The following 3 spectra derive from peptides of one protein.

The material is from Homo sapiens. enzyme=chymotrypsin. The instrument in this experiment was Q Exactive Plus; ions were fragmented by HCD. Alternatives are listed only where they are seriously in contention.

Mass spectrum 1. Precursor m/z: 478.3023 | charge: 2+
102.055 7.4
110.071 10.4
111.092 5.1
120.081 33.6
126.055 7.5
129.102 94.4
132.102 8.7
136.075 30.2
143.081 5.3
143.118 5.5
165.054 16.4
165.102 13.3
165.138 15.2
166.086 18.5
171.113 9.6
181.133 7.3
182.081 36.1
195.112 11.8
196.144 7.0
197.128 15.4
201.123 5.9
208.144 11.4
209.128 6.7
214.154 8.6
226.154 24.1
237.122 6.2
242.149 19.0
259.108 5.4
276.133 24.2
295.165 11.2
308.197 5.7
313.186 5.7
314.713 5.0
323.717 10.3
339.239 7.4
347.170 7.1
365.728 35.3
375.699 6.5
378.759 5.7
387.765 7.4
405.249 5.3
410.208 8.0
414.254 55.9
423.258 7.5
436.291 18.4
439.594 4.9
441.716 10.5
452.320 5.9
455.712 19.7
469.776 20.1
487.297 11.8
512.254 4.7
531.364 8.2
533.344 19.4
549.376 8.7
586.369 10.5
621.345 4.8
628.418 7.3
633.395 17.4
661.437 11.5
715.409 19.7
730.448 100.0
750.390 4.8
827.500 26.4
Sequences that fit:
- KPPPIKLY: 99%
Fragment ions:
102.055 7.4 (none)
110.071 10.4 (none)
111.092 5.1 (none)
120.081 33.6 (none)
126.055 7.5 (none)
129.102 94.4 (none)
132.102 8.7 (none)
136.075 30.2 (imm(Y))
143.081 5.3 (none)
143.118 5.5 (none)
165.054 16.4 (none)
165.102 13.3 (none)
165.138 15.2 (none)
166.086 18.5 (none)
171.113 9.6 (none)
181.133 7.3 (none)
182.081 36.1 (y1)
195.112 11.8 (int. PP)
196.144 7.0 (none)
197.128 15.4 (none)
201.123 5.9 (none)
208.144 11.4 (b2-H2O)
209.128 6.7 (b2-NH3)
214.154 8.6 (none)
226.154 24.1 (b2)
237.122 6.2 (none)
242.149 19.0 (none)
259.108 5.4 (none)
276.133 24.2 (none)
295.165 11.2 (y2)
308.197 5.7 (int. PPI)
313.186 5.7 (none)
314.713 5.0 (none)
323.717 10.3 (none)
339.239 7.4 (int. PIK)
347.170 7.1 (none)
365.728 35.3 (y6^2)
375.699 6.5 (none)
378.759 5.7 (b7-H2O^2)
387.765 7.4 (b7^2)
405.249 5.3 (y3-H2O)
410.208 8.0 (none)
414.254 55.9 (y7^2)
423.258 7.5 (y3)
436.291 18.4 (int. PPIK)
439.594 4.9 (none)
441.716 10.5 (none)
452.320 5.9 (int. PIKL)
455.712 19.7 (none)
469.776 20.1 (none)
487.297 11.8 (none)
512.254 4.7 (none)
531.364 8.2 (none)
533.344 19.4 (b5)
549.376 8.7 (int. PPIKL)
586.369 10.5 (none)
621.345 4.8 (none)
628.418 7.3 (none)
633.395 17.4 (y5)
661.437 11.5 (b6)
715.409 19.7 (none)
730.448 100.0 (y6)
750.390 4.8 (none)
827.500 26.4 (y7)

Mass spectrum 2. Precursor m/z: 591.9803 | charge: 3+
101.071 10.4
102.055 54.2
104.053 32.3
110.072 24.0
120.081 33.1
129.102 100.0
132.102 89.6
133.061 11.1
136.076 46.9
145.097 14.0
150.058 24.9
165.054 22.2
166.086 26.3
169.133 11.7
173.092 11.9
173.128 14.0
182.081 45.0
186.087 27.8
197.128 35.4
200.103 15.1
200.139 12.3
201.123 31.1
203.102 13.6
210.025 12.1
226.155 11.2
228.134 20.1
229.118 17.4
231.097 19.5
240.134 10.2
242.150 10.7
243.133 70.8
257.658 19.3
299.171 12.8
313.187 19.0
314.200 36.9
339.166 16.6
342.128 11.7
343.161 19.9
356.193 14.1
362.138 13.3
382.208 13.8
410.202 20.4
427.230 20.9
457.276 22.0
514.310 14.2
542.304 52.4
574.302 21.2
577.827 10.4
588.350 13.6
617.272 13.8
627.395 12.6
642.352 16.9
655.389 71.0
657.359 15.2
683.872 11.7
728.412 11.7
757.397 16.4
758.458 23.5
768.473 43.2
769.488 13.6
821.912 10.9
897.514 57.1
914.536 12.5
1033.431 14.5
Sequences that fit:
- GSRQIILEKEETEEL: 99%
Fragment ions:
101.071 10.4 (imm(Q))
102.055 54.2 (imm(E))
104.053 32.3 (none)
110.072 24.0 (none)
120.081 33.1 (none)
129.102 100.0 (none)
132.102 89.6 (y1)
133.061 11.1 (none)
136.076 46.9 (none)
145.097 14.0 (none)
150.058 24.9 (none)
165.054 22.2 (none)
166.086 26.3 (none)
169.133 11.7 (none)
173.092 11.9 (none)
173.128 14.0 (none)
182.081 45.0 (none)
186.087 27.8 (none)
197.128 35.4 (none)
200.103 15.1 (none)
200.139 12.3 (none)
201.123 31.1 (none)
203.102 13.6 (none)
210.025 12.1 (none)
226.155 11.2 (none)
228.134 20.1 (none)
229.118 17.4 (none)
231.097 19.5 (none)
240.134 10.2 (none)
242.150 10.7 (none)
243.133 70.8 (y2-H2O)
257.658 19.3 (none)
299.171 12.8 (none)
313.187 19.0 (none)
314.200 36.9 (none)
339.166 16.6 (none)
342.128 11.7 (none)
343.161 19.9 (none)
356.193 14.1 (none)
362.138 13.3 (none)
382.208 13.8 (none)
410.202 20.4 (none)
427.230 20.9 (none)
457.276 22.0 (none)
514.310 14.2 (a5)
542.304 52.4 (b5)
574.302 21.2 (none)
577.827 10.4 (b10^2)
588.350 13.6 (none)
617.272 13.8 (none)
627.395 12.6 (a6)
642.352 16.9 (b11^2)
655.389 71.0 (b6)
657.359 15.2 (none)
683.872 11.7 (b12-H2O^2)
728.412 11.7 (none)
757.397 16.4 (b13^2)
758.458 23.5 (none)
768.473 43.2 (b7)
769.488 13.6 (none)
821.912 10.9 (b14^2)
897.514 57.1 (b8)
914.536 12.5 (none)
1033.431 14.5 (none)

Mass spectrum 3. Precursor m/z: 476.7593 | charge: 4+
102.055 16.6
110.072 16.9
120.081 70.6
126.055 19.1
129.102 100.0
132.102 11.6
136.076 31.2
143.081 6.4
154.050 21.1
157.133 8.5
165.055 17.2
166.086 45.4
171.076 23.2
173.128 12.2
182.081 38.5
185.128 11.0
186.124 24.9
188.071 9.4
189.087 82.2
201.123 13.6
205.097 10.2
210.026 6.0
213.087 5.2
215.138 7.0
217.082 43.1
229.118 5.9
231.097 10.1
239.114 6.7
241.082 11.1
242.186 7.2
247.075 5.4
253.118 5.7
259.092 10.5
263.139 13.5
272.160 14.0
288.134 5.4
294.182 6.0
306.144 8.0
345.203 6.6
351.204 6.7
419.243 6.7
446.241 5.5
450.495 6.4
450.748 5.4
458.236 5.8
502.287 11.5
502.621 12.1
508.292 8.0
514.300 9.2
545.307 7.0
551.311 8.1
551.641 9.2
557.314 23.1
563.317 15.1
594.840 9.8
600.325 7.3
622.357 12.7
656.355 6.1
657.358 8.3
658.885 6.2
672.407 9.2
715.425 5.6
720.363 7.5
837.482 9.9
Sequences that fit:
- SEEELKTHISKGTLGKF: 99%
Fragment ions:
102.055 16.6 (imm(E))
110.072 16.9 (imm(H))
120.081 70.6 (imm(F))
126.055 19.1 (none)
129.102 100.0 (none)
132.102 11.6 (none)
136.076 31.2 (none)
143.081 6.4 (none)
154.050 21.1 (none)
157.133 8.5 (none)
165.055 17.2 (none)
166.086 45.4 (y1)
171.076 23.2 (none)
173.128 12.2 (none)
182.081 38.5 (none)
185.128 11.0 (none)
186.124 24.9 (none)
188.071 9.4 (none)
189.087 82.2 (a2)
201.123 13.6 (none)
205.097 10.2 (none)
210.026 6.0 (none)
213.087 5.2 (none)
215.138 7.0 (none)
217.082 43.1 (b2)
229.118 5.9 (none)
231.097 10.1 (none)
239.114 6.7 (none)
241.082 11.1 (none)
242.186 7.2 (none)
247.075 5.4 (none)
253.118 5.7 (none)
259.092 10.5 (none)
263.139 13.5 (none)
272.160 14.0 (int. GTL)
288.134 5.4 (none)
294.182 6.0 (y2)
306.144 8.0 (none)
345.203 6.6 (none)
351.204 6.7 (y3)
419.243 6.7 (y8^2)
446.241 5.5 (none)
450.495 6.4 (none)
450.748 5.4 (none)
458.236 5.8 (none)
502.287 11.5 (none)
502.621 12.1 (none)
508.292 8.0 (none)
514.300 9.2 (none)
545.307 7.0 (none)
551.311 8.1 (none)
551.641 9.2 (none)
557.314 23.1 (none)
563.317 15.1 (y15^3)
594.840 9.8 (y11^2)
600.325 7.3 (none)
622.357 12.7 (y6)
656.355 6.1 (none)
657.358 8.3 (none)
658.885 6.2 (y12^2)
672.407 9.2 (none)
715.425 5.6 (y13^2)
720.363 7.5 (none)
837.482 9.9 (y8)

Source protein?
X-ray repair cross-complementing protein 6 (XRCC6, P12956).

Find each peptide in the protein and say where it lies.
KPPPIKLY (282-289), GSRQIILEKEETEEL (323-337), SEEELKTHISKGTLGKF (560-576).

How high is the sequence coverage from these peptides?
Coverage = 40/609 residues = 7%.